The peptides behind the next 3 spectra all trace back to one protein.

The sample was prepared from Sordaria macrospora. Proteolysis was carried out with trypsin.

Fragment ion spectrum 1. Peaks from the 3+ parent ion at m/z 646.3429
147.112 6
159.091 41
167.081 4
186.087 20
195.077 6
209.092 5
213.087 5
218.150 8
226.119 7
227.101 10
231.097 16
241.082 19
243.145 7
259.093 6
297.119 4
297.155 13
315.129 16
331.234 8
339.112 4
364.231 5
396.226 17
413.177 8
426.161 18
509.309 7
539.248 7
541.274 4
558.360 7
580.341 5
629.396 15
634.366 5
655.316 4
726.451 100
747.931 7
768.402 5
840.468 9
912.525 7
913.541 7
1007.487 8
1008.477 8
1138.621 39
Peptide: EEGQLNKPEWPAQVIAK, 99%
Marked peaks: 726.45 [y7], 159.09 [imm W], 1138.62 [y10], 186.09 [GQ internal], 241.08 [b2-H2O], 426.16 [b4-H2O], 396.23 [PAQV internal], 231.10 [a2], 315.13 [EGQ internal], 629.40 [y6], 297.16 [PAQ internal], 227.10 [PE internal], 1007.49 [b9-H2O], 331.23 [y3], 218.15 [y2], 1008.48 [b9-NH3], 243.15 [NK internal], 509.31 [PAQVI internal], 912.53 [y8], 558.36 [y5], 539.25 [b5-H2O], 259.09 [b2], 147.11 [y1], 580.34 [PAQVIA internal], 209.09 [PE-H2O internal], 297.12 [EGQ-H2O internal], 541.27 [KPEW internal]

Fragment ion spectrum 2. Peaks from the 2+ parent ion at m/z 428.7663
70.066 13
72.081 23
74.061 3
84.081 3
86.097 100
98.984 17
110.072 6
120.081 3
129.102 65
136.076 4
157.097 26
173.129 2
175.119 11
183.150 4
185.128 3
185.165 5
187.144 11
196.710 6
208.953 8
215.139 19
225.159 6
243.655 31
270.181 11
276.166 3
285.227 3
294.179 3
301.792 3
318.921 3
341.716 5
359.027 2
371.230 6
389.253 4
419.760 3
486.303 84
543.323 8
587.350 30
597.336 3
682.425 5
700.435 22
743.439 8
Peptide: GVLTPITR, 99%
Marked peaks: 86.10 [imm L/I], 486.30 [y4], 129.10 [a2], 243.66 [y4++], 587.35 [y5], 157.10 [b2], 72.08 [imm V], 700.44 [y6], 215.14 [LT internal], 70.07 [imm P], 187.14 [LT-CO internal], 270.18 [b3], 175.12 [y1], 371.23 [b4], 341.72 [y6-H2O++], 389.25 [y3], 294.18 [y5++], 419.76 [prec-H2O++], 74.06 [imm T], 276.17 [y2]

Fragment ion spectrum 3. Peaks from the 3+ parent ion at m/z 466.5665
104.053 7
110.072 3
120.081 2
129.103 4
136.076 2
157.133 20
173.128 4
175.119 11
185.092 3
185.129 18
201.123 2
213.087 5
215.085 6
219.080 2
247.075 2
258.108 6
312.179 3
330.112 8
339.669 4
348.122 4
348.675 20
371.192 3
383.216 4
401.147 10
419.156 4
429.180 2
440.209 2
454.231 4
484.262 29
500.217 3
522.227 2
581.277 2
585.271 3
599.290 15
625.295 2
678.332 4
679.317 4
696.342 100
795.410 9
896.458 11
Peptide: LAADMTVPDTAHR, 99%
Marked peaks: 696.34 [y6], 484.26 [y4], 157.13 [a2], 348.68 [y6++], 185.13 [b2], 599.29 [y5], 896.46 [y8], 175.12 [y1], 795.41 [y7], 330.11 [DMT-H2O internal], 104.05 [imm M], 258.11 [AAD internal], 213.09 [PD internal], 339.67 [y6-H2O++], 173.13 [TV-CO internal], 383.22 [y3], 679.32 [y6-NH3], 419.16 [ADMT internal], 678.33 [y6-H2O], 348.12 [DMT internal], 585.27 [b6-H2O], 371.19 [b4], 312.18 [y2], 110.07 [imm H], 185.09 [PD-CO internal], 201.12 [TV internal], 219.08 [DM-CO internal], 581.28 [y5-H2O], 522.23 [PDTAH internal], 247.08 [DM internal]

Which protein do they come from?
Uncharacterized protein (SMACR_05462, A0A8S8ZMA1).

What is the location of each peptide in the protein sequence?
LAADMTVPDTAHR (157-169), GVLTPITR (189-196), EEGQLNKPEWPAQVIAK (312-328).

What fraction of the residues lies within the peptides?
Sequence coverage: 38/356 residues, 11%.